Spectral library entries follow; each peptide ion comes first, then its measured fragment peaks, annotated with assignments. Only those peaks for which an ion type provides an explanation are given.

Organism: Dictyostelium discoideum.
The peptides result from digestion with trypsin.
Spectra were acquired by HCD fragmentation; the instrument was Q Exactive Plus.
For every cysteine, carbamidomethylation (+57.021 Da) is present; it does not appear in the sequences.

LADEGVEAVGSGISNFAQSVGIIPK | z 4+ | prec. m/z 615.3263
244.166 999 <y2>;
527.359 332 <y5>;
785.368 322 <b8>;
713.462 306 <y7>;
841.516 290 <y8>;
714.334 247 <b7>;
357.250 237 <y3>;
129.102 224 <y1-H2O>;
787.935 134 <y16++>;
884.441 105 <b9>;
147.113 103 <y1>;
912.552 98 <y9>;
300.157 76 <b3>;
226.155 70 <y2-H2O>;
202.082 66 <internal-SN>;
585.295 66 <b6>;
244.130 63 <internal-VGS>;
200.102 53 <internal-AQ>
ID confidence: high

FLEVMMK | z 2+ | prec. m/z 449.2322
637.305 999 <y5>;
233.165 959 <a2>;
147.113 396 <y1>;
261.160 376 <b2>;
129.103 306 <y1-H2O>;
278.153 294 <y2>;
750.389 266 <y6>;
130.087 222 <y1-NH3>;
229.118 202 <internal-EV>;
409.195 195 <y3>;
243.134 170 <internal-LE>;
508.265 164 <y4>;
201.124 141 <internal-EV-CO>;
619.297 104 <y5-H2O>;
360.159 104 <internal-EVM>;
342.203 99 <internal-LEV>;
215.139 76 <internal-LE-CO>;
342.149 63 <internal-EVM-H2O>;
231.116 57 <internal-VM>;
390.204 45 <b3>;
620.309 42 <b5>;
260.142 23 <y2-H2O>
ID confidence: high

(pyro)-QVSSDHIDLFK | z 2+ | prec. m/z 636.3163
865.369 999 <b8>;
147.113 768 <y1>;
129.103 633 <y1-H2O>;
130.086 599 <y1-NH3>;
294.181 487 <y2>;
183.113 433 <a2>;
978.452 399 <b9>;
407.266 312 <y3>;
522.296 219 <y4>;
531.268 202 <y9++>;
366.177 191 <internal-DHI>;
298.140 170 <b3>;
750.339 160 <b7>;
627.316 147 <parent-H2O++>;
1125.527 141 <b10>;
386.722 131 <y6++>;
772.440 130 <y6>;
427.159 115 <internal-SSDH>;
253.093 115 <internal-DH>;
481.201 105 <internal-DHID>;
950.453 103 <a9>;
722.344 102 <a7>;
847.357 100 <b8-H2O>;
340.125 87 <internal-SDH>;
627.810 86 <parent-NH3++>;
619.247 83 <b6-H2O>;
211.107 75 <b2>;
201.123 75 <internal-ID-CO>;
223.155 75 <internal-HI-CO>;
479.259 74 <internal-HIDL>;
225.097 73 <internal-DH-CO>;
272.087 67 <internal-SSD-H2O>;
487.749 67 <y8++>;
887.452 66 <y7>;
229.117 65 <internal-ID>;
276.170 60 <y2-H2O>;
251.150 56 <internal-HI>;
444.232 36 <y7++>;
1061.517 33 <y9>;
290.097 33 <internal-SSD>;
322.115 29 <internal-SDH-H2O>
ID confidence: high

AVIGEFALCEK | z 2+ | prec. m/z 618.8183
953.439 999 <y8>;
143.118 937 <a2>;
171.113 838 <b2>;
533.766 646 <y9++>;
767.378 491 <y6>;
436.186 485 <y3>;
1066.526 485 <y9>;
549.272 265 <y4>;
129.102 222 <y1-H2O>;
284.198 188 <b3>;
896.420 183 <y7>;
147.113 150 <y1>;
334.139 126 <internal-GEF>;
300.155 121 <internal-IGE>;
290.080 101 <internal-CE>;
276.155 97 <y2>;
405.175 97 <internal-GEFA>;
258.145 92 <y2-H2O>;
130.086 91 <y1-NH3>;
341.218 91 <b4>;
187.070 86 <internal-GE>;
133.043 67 <C(cam) immonium>;
470.261 46 <b5>;
262.086 42 <internal-CE-CO>;
185.164 40 <internal-VI-CO>;
688.368 38 <b7>;
418.173 35 <y3-H2O>;
219.113 34 <internal-FA>;
274.122 32 <internal-LC>;
277.117 31 <internal-EF>;
419.162 29 <y3-NH3>;
213.160 25 <internal-VI>;
159.077 25 <internal-GE-CO>
ID confidence: high

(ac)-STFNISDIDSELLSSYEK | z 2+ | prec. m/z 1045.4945
1485.700 999 <y13>;
613.284 825 <y5>;
605.294 762 <b5>;
492.211 476 <b4>;
213.087 368 <b2-H2O>;
262.120 322 <internal-FN>;
526.254 314 <y4>;
378.168 290 <b3>;
360.155 285 <b3-H2O>;
726.369 252 <y6>;
363.168 223 <internal-TFN>;
920.438 130 <b8>;
258.144 124 <y2-H2O>;
276.156 116 <y2>;
839.458 112 <y7>;
439.224 109 <y3>;
249.124 101 <internal-TF>;
136.076 99 <Y immonium>;
1398.659 91 <y12>;
350.172 87 <a3>;
1055.529 86 <y9>;
1477.696 85 <b13>;
221.129 85 <internal-TF-CO>;
147.112 82 <y1>;
1036.491 80 <parent-H2O++>;
200.139 76 <internal-NI-CO>;
217.081 70 <internal-SE>;
129.102 63 <y1-H2O>;
231.098 58 <b2>;
228.134 55 <internal-NI>
ID confidence: high